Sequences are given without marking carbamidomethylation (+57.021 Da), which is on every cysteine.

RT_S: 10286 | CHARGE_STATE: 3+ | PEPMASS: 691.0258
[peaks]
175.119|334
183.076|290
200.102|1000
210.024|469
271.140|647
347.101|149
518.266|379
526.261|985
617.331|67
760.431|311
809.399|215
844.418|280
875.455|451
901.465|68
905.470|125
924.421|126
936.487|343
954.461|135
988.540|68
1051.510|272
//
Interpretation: AQALAEIEQELN[Deamidated]SAKDALR 90%
Formula: C87H147N25O33
Monoisotopic mass: 2070.0593 Da
Matched intensity: 54%
Taxon: Pseudomonas putida
Measured neutral mass: 2070.056 Da
Residues the ladder does not order: A1-Q2, L4-E10, S13-L18
Annotation: [(175.12, "y1"), (183.08, "b2-NH3"), (200.10, "b2"), (271.14, "b3"), (760.43, "y7"), (809.40, "b8-NH3"), (875.46, "y8"), (936.49, "y17 2+"), (988.54, "y9")]

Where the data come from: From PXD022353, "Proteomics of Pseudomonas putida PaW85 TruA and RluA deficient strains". The sample was taken from Pseudomonas putida KT2440. The sample: strain: PaW85 (KT2440 isogenic); material: whole cells; genotype: truA deletion; medium: M9 glucose + casamino acids; time: mid-log phase. Digested with trypsin. For these measurements the instrument was LTQ Orbitrap XL.